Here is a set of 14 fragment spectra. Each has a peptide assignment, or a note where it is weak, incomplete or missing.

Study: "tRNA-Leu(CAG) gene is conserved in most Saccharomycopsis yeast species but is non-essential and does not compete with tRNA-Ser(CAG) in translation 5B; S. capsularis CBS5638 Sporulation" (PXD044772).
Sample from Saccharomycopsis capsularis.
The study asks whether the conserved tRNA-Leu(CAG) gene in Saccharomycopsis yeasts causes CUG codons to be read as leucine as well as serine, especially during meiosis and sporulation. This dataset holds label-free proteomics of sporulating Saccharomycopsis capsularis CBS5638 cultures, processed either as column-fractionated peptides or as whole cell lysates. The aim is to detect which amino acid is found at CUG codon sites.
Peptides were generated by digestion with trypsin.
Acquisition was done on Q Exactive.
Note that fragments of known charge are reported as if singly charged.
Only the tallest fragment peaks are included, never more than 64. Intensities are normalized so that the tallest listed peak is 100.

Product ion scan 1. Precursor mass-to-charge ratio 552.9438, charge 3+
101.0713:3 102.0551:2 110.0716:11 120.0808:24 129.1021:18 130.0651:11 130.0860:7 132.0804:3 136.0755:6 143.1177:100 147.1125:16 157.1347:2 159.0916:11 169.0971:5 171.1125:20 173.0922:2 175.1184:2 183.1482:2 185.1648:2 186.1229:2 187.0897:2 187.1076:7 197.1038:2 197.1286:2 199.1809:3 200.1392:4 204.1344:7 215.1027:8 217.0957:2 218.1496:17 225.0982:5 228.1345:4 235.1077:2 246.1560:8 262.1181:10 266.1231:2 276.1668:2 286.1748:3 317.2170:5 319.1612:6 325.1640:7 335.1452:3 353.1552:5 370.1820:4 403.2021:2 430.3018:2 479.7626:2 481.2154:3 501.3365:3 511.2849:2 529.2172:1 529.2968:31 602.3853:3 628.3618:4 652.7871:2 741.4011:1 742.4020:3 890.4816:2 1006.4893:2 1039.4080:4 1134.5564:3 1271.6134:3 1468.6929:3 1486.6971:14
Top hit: GLGASHQ(deam)C(cam)GWTALVAK, probability 0.90
Ion assignments:
101.0713 3 unassigned
102.0551 2 unassigned
110.0716 11 imm H
120.0808 24 unassigned
129.1021 18 y1-H2O
130.0651 11 unassigned
130.0860 7 y1-NH3
132.0804 3 unassigned
136.0755 6 unassigned
143.1177 100 a2
147.1125 16 y1
157.1347 2 unassigned
159.0916 11 imm W
169.0971 5 unassigned
171.1125 20 b2
173.0922 2 internal TA
175.1184 2 unassigned
183.1482 2 unassigned
185.1648 2 unassigned
186.1229 2 unassigned
187.0897 2 unassigned
187.1076 7 unassigned
197.1038 2 internal SH-CO
197.1286 2 unassigned
199.1809 3 unassigned
200.1392 4 a3
204.1344 7 unassigned
215.1027 8 unassigned
217.0957 2 unassigned
218.1496 17 y2
225.0982 5 internal SH
228.1345 4 b3
235.1077 2 unassigned
246.1560 8 unassigned
262.1181 10 unassigned
266.1231 2 unassigned
276.1668 2 unassigned
286.1748 3 internal TAL
317.2170 5 y3
319.1612 6 unassigned
325.1640 7 unassigned
335.1452 3 unassigned
353.1552 5 internal GASH
370.1820 4 unassigned
403.2021 2 unassigned
430.3018 2 y4
479.7626 2 unassigned
481.2154 3 unassigned
501.3365 3 y5
511.2849 2 unassigned
529.2172 1 unassigned
529.2968 31 unassigned
602.3853 3 y6
628.3618 4 unassigned
652.7871 2 unassigned
741.4011 1 unassigned
742.4020 3 unassigned
890.4816 2 unassigned
1006.4893 2 unassigned
1039.4080 4 unassigned
1134.5564 3 y10
1271.6134 3 y11
1468.6929 3 y14-H2O
1486.6971 14 y14

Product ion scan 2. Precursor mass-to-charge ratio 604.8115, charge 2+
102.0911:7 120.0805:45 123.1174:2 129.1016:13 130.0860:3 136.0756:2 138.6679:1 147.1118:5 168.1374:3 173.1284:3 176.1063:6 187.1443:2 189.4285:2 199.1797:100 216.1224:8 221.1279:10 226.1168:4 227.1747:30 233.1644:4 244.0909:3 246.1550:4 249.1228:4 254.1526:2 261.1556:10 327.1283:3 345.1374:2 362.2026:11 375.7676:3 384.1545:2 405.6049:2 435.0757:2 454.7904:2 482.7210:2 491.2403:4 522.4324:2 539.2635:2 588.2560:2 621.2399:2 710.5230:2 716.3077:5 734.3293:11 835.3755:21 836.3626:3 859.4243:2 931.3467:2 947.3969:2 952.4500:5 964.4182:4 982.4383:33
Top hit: unassigned

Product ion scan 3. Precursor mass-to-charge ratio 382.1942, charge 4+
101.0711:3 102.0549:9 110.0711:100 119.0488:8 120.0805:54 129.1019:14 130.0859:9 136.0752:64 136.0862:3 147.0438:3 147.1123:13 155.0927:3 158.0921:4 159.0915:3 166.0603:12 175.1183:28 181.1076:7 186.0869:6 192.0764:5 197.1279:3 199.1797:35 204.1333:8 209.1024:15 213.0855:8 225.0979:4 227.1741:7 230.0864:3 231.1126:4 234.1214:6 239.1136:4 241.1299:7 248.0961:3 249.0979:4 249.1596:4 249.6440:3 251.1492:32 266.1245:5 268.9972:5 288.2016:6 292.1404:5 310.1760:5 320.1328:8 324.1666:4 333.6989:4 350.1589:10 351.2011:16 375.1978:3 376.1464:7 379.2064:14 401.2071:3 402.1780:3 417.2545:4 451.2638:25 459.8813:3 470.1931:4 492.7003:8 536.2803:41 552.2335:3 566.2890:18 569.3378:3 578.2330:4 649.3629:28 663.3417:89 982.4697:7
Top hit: LHQFEAHPD(me)YVR, probability 0.45; else something unlisted, probability 0.55
Ion assignments:
101.0711 3 imm Q
102.0549 9 imm E
110.0711 100 imm H
119.0488 8 unassigned
120.0805 54 imm F
129.1019 14 unassigned
130.0859 9 unassigned
136.0752 64 imm Y
136.0862 3 unassigned
147.0438 3 unassigned
147.1123 13 unassigned
155.0927 3 unassigned
158.0921 4 y1-NH3
159.0915 3 unassigned
166.0603 12 unassigned
175.1183 28 y1
181.1076 7 internal AH-CO
186.0869 6 unassigned
192.0764 5 unassigned
197.1279 3 unassigned
199.1797 35 unassigned
204.1333 8 unassigned
209.1024 15 internal AH
213.0855 8 unassigned
225.0979 4 unassigned
227.1741 7 unassigned
230.0864 3 unassigned
231.1126 4 unassigned
234.1214 6 unassigned
239.1136 4 unassigned
241.1299 7 unassigned
248.0961 3 unassigned
249.0979 4 unassigned
249.1596 4 unassigned
249.6440 3 unassigned
251.1492 32 b2
266.1245 5 internal HQ
268.9972 5 unassigned
288.2016 6 unassigned
292.1404 5 unassigned
310.1760 5 unassigned
320.1328 8 unassigned
324.1666 4 unassigned
333.6989 4 unassigned
350.1589 10 unassigned
351.2011 16 unassigned
375.1978 3 unassigned
376.1464 7 unassigned
379.2064 14 b3
401.2071 3 unassigned
402.1780 3 unassigned
417.2545 4 unassigned
451.2638 25 unassigned
459.8813 3 unassigned
470.1931 4 unassigned
492.7003 8 unassigned
536.2803 41 unassigned
552.2335 3 unassigned
566.2890 18 y4
569.3378 3 unassigned
578.2330 4 unassigned
649.3629 28 unassigned
663.3417 89 y5
982.4697 7 y8-H2O

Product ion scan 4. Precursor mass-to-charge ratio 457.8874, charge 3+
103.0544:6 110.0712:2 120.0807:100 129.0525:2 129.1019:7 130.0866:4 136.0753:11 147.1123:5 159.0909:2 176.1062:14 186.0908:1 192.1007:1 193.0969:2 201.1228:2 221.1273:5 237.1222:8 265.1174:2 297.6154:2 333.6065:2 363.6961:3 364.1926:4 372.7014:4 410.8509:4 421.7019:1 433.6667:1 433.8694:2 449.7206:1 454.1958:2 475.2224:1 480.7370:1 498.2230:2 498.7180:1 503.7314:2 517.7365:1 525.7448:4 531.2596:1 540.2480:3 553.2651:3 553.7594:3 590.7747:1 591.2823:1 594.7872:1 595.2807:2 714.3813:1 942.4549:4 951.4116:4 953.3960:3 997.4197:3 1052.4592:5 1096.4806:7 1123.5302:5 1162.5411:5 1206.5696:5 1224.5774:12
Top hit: FTYTDLSLFVK plus a calcium ion in place of two protons (+37.947 Da), site not determined, probability 0.30; else something unlisted, probability 0.70
Ion assignments:
103.0544 6 unassigned
110.0712 2 unassigned
120.0807 100 imm F
129.0525 2 unassigned
129.1019 7 y1-H2O
130.0866 4 y1-NH3
136.0753 11 imm Y
147.1123 5 y1
159.0909 2 unassigned
176.1062 14 unassigned
186.0908 1 unassigned
192.1007 1 unassigned
193.0969 2 unassigned
201.1228 2 internal LS
221.1273 5 a2
237.1222 8 internal TY-CO
265.1174 2 internal TY
297.6154 2 unassigned
333.6065 2 unassigned
363.6961 3 unassigned
364.1926 4 unassigned
372.7014 4 unassigned
410.8509 4 unassigned
421.7019 1 y7-NH3 2+
433.6667 1 unassigned
433.8694 2 unassigned
449.7206 1 unassigned
454.1958 2 unassigned
475.2224 1 unassigned
480.7370 1 y8 2+
498.2230 2 unassigned
498.7180 1 unassigned
503.7314 2 unassigned
517.7365 1 unassigned
525.7448 4 unassigned
531.2596 1 unassigned
540.2480 3 unassigned
553.2651 3 y9-H2O 2+
553.7594 3 y9-NH3 2+
590.7747 1 unassigned
591.2823 1 unassigned
594.7872 1 unassigned
595.2807 2 unassigned
714.3813 1 unassigned
942.4549 4 y8-H2O
951.4116 4 unassigned
953.3960 3 unassigned
997.4197 3 unassigned
1052.4592 5 unassigned
1096.4806 7 unassigned
1123.5302 5 y9
1162.5411 5 unassigned
1206.5696 5 y10-H2O
1224.5774 12 y10

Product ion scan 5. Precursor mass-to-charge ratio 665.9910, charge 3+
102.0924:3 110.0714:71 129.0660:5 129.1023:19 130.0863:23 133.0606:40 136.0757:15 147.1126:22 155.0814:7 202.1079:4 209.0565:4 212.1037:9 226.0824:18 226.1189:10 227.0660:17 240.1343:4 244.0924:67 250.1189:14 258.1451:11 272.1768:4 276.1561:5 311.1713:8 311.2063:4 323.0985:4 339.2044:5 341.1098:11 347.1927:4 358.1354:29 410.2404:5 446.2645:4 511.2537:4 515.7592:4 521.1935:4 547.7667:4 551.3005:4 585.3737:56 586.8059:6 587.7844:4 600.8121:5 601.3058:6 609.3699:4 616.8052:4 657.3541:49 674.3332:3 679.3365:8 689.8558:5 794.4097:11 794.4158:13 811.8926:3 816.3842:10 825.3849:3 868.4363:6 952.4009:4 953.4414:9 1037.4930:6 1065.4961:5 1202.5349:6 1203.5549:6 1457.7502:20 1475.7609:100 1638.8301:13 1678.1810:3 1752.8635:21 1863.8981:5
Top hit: no peptide assigned

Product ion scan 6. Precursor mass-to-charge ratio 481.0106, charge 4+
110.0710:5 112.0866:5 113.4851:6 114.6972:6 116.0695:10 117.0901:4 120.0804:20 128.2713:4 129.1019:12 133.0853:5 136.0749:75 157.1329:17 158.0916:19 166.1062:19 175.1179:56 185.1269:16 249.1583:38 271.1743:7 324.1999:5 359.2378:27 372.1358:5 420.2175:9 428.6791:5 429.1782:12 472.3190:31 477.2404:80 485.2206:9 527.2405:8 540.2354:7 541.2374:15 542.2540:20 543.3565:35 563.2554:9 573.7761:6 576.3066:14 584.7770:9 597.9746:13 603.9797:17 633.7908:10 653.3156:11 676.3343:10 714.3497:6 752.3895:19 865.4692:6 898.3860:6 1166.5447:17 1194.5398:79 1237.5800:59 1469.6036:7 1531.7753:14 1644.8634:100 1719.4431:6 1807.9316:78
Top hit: IYLANNELPQALALAIR with a calcium ion in place of two protons (+37.947 Da); the site is not settled, probability 0.90
Ion assignments:
110.0710 5 unassigned
112.0866 5 imm R-NH3
113.4851 6 unassigned
114.6972 6 unassigned
116.0695 10 unassigned
117.0901 4 unassigned
120.0804 20 unassigned
128.2713 4 unassigned
129.1019 12 unassigned
133.0853 5 unassigned
136.0749 75 imm Y
157.1329 17 internal LA-CO
158.0916 19 y1-NH3
166.1062 19 unassigned
175.1179 56 y1
185.1269 16 internal LA
249.1583 38 a2
271.1743 7 y2-NH3
324.1999 5 unassigned
359.2378 27 y3
372.1358 5 unassigned
420.2175 9 unassigned
428.6791 5 unassigned
429.1782 12 unassigned
472.3190 31 y4
477.2404 80 unassigned
485.2206 9 unassigned
527.2405 8 unassigned
540.2354 7 unassigned
541.2374 15 unassigned
542.2540 20 unassigned
543.3565 35 y5
563.2554 9 unassigned
573.7761 6 unassigned
576.3066 14 unassigned
584.7770 9 unassigned
597.9746 13 unassigned
603.9797 17 unassigned
633.7908 10 unassigned
653.3156 11 unassigned
676.3343 10 unassigned
714.3497 6 unassigned
752.3895 19 unassigned
865.4692 6 unassigned
898.3860 6 unassigned
1166.5447 17 a10
1194.5398 79 b10
1237.5800 59 unassigned
1469.6036 7 unassigned
1531.7753 14 y14
1644.8634 100 y15
1719.4431 6 unassigned
1807.9316 78 y16

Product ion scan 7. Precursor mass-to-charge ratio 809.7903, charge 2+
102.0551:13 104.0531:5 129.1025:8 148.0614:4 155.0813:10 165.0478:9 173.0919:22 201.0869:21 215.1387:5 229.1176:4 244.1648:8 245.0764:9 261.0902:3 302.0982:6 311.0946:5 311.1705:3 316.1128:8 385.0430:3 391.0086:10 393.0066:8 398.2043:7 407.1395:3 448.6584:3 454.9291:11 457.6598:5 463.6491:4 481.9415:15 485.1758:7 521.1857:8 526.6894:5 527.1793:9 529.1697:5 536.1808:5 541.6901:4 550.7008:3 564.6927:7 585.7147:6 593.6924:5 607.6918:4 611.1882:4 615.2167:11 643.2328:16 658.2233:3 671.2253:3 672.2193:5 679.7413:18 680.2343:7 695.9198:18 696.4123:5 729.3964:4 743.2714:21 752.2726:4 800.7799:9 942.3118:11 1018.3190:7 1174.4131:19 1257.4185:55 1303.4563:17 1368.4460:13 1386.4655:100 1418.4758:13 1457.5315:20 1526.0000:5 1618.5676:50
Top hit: no confident match

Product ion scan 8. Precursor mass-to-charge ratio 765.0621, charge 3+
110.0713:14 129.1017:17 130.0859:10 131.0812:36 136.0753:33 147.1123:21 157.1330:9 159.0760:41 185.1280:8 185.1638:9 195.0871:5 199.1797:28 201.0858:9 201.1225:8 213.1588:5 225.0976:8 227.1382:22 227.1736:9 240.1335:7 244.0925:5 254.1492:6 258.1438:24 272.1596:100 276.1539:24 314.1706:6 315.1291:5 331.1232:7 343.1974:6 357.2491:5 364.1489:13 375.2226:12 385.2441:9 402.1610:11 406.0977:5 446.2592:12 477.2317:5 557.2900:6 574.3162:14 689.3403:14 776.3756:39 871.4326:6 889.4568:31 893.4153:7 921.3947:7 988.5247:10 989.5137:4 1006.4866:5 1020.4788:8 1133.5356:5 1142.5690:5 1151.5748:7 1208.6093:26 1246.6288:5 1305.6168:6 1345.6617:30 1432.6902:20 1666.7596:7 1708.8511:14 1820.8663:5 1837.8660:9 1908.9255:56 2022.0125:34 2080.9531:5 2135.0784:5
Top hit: no reliable match

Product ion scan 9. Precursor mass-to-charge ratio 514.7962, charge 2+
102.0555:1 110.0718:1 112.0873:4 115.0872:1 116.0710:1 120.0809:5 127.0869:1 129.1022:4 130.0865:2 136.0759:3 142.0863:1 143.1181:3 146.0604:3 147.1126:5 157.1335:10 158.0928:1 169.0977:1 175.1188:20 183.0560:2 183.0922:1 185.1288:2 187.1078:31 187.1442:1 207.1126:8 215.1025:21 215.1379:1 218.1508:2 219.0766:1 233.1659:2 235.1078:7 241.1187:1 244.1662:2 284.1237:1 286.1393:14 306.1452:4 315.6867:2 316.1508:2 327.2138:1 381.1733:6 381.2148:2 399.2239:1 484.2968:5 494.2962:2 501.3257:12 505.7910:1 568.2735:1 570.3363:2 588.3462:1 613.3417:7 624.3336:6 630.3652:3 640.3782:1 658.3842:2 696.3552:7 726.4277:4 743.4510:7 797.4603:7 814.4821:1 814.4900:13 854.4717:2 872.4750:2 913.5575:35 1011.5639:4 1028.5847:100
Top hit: DVALK(me)AQNR, probability 0.85; else something unlisted, probability 0.15
Ion assignments:
102.0555 1 unassigned
110.0718 1 unassigned
112.0873 4 imm R-NH3
115.0872 1 unassigned
116.0710 1 unassigned
120.0809 5 unassigned
127.0869 1 unassigned
129.1022 4 unassigned
130.0865 2 unassigned
136.0759 3 unassigned
142.0863 1 unassigned
143.1181 3 unassigned
146.0604 3 unassigned
147.1126 5 unassigned
157.1335 10 internal AL-CO
158.0928 1 y1-NH3
169.0977 1 unassigned
175.1188 20 y1
183.0560 2 unassigned
183.0922 1 unassigned
185.1288 2 internal AL
187.1078 31 a2
187.1442 1 unassigned
207.1126 8 unassigned
215.1025 21 b2
215.1379 1 unassigned
218.1508 2 unassigned
219.0766 1 unassigned
233.1659 2 unassigned
235.1078 7 unassigned
241.1187 1 unassigned
244.1662 2 unassigned
284.1237 1 unassigned
286.1393 14 b3
306.1452 4 unassigned
315.6867 2 y5 2+
316.1508 2 unassigned
327.2138 1 unassigned
381.1733 6 unassigned
381.2148 2 b4-H2O
399.2239 1 b4
484.2968 5 unassigned
494.2962 2 unassigned
501.3257 12 unassigned
505.7910 1 precursor-H2O 2+
568.2735 1 unassigned
570.3363 2 unassigned
588.3462 1 unassigned
613.3417 7 y5-NH3
624.3336 6 unassigned
630.3652 3 y5
640.3782 1 unassigned
658.3842 2 unassigned
696.3552 7 unassigned
726.4277 4 y6-NH3
743.4510 7 y6
797.4603 7 y7-NH3
814.4821 1 unassigned
814.4900 13 y7
854.4717 2 b8
872.4750 2 unassigned
913.5575 35 y8
1011.5639 4 unassigned
1028.5847 100 precursor

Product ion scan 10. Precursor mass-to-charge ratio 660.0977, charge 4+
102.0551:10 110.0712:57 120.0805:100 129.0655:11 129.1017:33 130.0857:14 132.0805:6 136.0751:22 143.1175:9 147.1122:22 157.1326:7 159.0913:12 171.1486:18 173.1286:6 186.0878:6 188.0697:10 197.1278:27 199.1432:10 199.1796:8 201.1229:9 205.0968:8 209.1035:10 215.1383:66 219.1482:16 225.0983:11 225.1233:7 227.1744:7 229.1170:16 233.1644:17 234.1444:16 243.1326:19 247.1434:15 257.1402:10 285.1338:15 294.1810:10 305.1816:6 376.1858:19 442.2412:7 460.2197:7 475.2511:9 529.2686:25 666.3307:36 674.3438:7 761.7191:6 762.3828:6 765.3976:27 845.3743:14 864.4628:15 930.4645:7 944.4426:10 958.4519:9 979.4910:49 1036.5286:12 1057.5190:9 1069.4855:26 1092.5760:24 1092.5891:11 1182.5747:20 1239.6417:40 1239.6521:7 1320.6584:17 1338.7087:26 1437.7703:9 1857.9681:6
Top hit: ELIDVAHSYGIVVFLDVVHSHASK as its M+2 isotope, probability 0.90
Ion assignments:
102.0551 10 a1
110.0712 57 imm H
120.0805 100 imm F
129.0655 11 unassigned
129.1017 33 y1-H2O
130.0857 14 y1-NH3
132.0805 6 unassigned
136.0751 22 imm Y
143.1175 9 unassigned
147.1122 22 y1
157.1326 7 unassigned
159.0913 12 unassigned
171.1486 18 internal VV-CO
173.1286 6 unassigned
186.0878 6 unassigned
188.0697 10 unassigned
197.1278 27 unassigned
199.1432 10 internal VV
199.1796 8 internal LI-CO
201.1229 9 internal ID-CO
205.0968 8 unassigned
209.1035 10 internal AH
215.1383 66 a2
219.1482 16 internal VF-CO
225.0983 11 internal HS
225.1233 7 b2-H2O
227.1744 7 internal LI
229.1170 16 internal ID
233.1644 17 unassigned
234.1444 16 y2
243.1326 19 b2
247.1434 15 internal VF
257.1402 10 unassigned
285.1338 15 unassigned
294.1810 10 unassigned
305.1816 6 y3
376.1858 19 internal FLD
442.2412 7 y4
460.2197 7 unassigned
475.2511 9 internal VFLD
529.2686 25 y5
666.3307 36 y6
674.3438 7 unassigned
761.7191 6 unassigned
762.3828 6 unassigned
765.3976 27 y7
845.3743 14 unassigned
864.4628 15 y8
930.4645 7 unassigned
944.4426 10 unassigned
958.4519 9 unassigned
979.4910 49 y9
1036.5286 12 unassigned
1057.5190 9 unassigned
1069.4855 26 unassigned
1092.5760 24 y10
1092.5891 11 unassigned
1182.5747 20 unassigned
1239.6417 40 unassigned
1239.6521 7 y11
1320.6584 17 unassigned
1338.7087 26 y12
1437.7703 9 y13
1857.9681 6 y17

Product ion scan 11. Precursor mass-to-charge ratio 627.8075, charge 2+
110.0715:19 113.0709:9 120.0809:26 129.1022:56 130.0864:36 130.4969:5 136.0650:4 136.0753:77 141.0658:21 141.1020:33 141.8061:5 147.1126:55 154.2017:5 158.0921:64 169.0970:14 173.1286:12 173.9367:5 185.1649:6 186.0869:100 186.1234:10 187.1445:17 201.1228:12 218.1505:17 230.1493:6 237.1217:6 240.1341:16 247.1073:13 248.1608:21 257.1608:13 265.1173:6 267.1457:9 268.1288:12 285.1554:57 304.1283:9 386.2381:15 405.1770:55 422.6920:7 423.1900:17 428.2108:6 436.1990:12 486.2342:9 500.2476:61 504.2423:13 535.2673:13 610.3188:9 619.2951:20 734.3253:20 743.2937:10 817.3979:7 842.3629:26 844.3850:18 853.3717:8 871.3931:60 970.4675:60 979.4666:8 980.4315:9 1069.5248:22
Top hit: NAVVHTAEYTK with a sodium ion in place of a proton (+21.982 Da) (unlocalised), probability 0.90
Ion assignments:
110.0715 19 imm H
113.0709 9 unassigned
120.0809 26 unassigned
129.1022 56 y1-H2O
130.0864 36 y1-NH3
130.4969 5 unassigned
136.0650 4 unassigned
136.0753 77 imm Y
141.0658 21 unassigned
141.1020 33 unassigned
141.8061 5 unassigned
147.1126 55 y1
154.2017 5 unassigned
158.0921 64 a2
169.0970 14 unassigned
173.1286 12 unassigned
173.9367 5 unassigned
185.1649 6 unassigned
186.0869 100 b2
186.1234 10 unassigned
187.1445 17 unassigned
201.1228 12 unassigned
218.1505 17 unassigned
230.1493 6 y2-H2O
237.1217 6 internal YT-CO
240.1341 16 unassigned
247.1073 13 internal YT-H2O
248.1608 21 y2
257.1608 13 a3
265.1173 6 internal YT
267.1457 9 b3-H2O
268.1288 12 b3-NH3
285.1554 57 b3
304.1283 9 unassigned
386.2381 15 unassigned
405.1770 55 unassigned
422.6920 7 b8 2+
423.1900 17 unassigned
428.2108 6 unassigned
436.1990 12 y7 2+
486.2342 9 unassigned
500.2476 61 unassigned
504.2423 13 unassigned
535.2673 13 y9 2+
610.3188 9 unassigned
619.2951 20 precursor-NH3 2+
734.3253 20 y6
743.2937 10 unassigned
817.3979 7 unassigned
842.3629 26 unassigned
844.3850 18 b8
853.3717 8 y7-H2O
871.3931 60 y7
970.4675 60 y8
979.4666 8 unassigned
980.4315 9 unassigned
1069.5248 22 y9

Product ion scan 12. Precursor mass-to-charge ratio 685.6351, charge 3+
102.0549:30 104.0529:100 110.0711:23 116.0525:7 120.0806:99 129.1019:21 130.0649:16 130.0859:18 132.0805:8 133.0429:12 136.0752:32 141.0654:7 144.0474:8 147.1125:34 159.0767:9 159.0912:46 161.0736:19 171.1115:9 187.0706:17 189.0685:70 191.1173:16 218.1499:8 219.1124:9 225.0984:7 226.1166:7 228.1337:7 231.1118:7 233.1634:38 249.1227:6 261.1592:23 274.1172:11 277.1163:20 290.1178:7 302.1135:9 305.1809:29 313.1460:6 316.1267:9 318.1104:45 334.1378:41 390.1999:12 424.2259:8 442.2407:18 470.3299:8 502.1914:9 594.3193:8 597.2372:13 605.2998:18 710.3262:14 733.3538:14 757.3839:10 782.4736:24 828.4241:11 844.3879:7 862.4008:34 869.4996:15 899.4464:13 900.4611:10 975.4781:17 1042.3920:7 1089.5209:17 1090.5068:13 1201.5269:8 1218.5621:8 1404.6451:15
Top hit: MGQ(deam)FADWENLEQYHSAK, probability 0.90
Ion assignments:
102.0549 30 imm E
104.0529 100 imm M
110.0711 23 imm H
116.0525 7 unassigned
120.0806 99 imm F
129.1019 21 y1-H2O
130.0649 16 unassigned
130.0859 18 y1-NH3
132.0805 8 unassigned
133.0429 12 unassigned
136.0752 32 imm Y
141.0654 7 internal SA-H2O
144.0474 8 unassigned
147.1125 34 y1
159.0767 9 internal SA
159.0912 46 imm W
161.0736 19 a2
171.1115 9 unassigned
187.0706 17 internal GQ(deam)
189.0685 70 b2
191.1173 16 internal FA-CO
218.1499 8 y2
219.1124 9 internal FA
225.0984 7 internal HS
226.1166 7 unassigned
228.1337 7 internal NL
231.1118 7 unassigned
233.1634 38 unassigned
249.1227 6 internal Q(deam)F-CO
261.1592 23 unassigned
274.1172 11 internal DW-CO
277.1163 20 internal Q(deam)F
290.1178 7 a3
302.1135 9 internal DW
305.1809 29 y3
313.1460 6 unassigned
316.1267 9 internal WE
318.1104 45 b3
334.1378 41 internal GQ(deam)F
390.1999 12 unassigned
424.2259 8 y4-H2O
442.2407 18 y4
470.3299 8 unassigned
502.1914 9 internal ADWE
594.3193 8 unassigned
597.2372 13 unassigned
605.2998 18 y5
710.3262 14 unassigned
733.3538 14 y6
757.3839 10 unassigned
782.4736 24 unassigned
828.4241 11 unassigned
844.3879 7 y7-H2O
862.4008 34 y7
869.4996 15 unassigned
899.4464 13 unassigned
900.4611 10 unassigned
975.4781 17 y8
1042.3920 7 unassigned
1089.5209 17 y9
1090.5068 13 unassigned
1201.5269 8 y10-NH3
1218.5621 8 y10
1404.6451 15 y11

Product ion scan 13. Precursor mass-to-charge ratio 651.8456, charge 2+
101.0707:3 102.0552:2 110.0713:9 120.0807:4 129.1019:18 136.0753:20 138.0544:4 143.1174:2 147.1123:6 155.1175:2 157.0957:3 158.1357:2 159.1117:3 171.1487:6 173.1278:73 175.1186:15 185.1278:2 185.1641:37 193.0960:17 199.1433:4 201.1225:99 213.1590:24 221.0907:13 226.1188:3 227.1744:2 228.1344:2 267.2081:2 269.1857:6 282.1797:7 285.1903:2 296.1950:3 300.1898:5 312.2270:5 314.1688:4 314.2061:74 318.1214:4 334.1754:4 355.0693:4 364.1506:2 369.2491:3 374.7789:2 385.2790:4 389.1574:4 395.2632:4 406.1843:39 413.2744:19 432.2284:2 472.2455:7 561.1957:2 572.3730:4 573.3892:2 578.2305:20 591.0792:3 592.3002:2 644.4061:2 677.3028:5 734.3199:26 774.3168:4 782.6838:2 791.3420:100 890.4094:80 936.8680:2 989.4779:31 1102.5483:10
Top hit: unassigned

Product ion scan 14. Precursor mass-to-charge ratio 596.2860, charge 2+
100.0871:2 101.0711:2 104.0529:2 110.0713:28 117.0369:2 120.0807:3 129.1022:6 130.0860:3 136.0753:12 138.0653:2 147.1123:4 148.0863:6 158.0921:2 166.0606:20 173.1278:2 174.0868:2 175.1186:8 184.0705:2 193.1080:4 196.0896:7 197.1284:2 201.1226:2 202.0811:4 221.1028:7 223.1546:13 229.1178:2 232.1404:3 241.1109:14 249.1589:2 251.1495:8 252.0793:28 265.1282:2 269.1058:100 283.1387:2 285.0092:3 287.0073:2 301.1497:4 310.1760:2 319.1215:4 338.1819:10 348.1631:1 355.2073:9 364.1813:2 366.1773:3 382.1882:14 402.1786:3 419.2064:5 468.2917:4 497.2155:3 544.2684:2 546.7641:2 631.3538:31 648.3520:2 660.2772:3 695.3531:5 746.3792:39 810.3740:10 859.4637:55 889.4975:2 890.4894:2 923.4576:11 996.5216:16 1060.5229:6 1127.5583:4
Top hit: not identified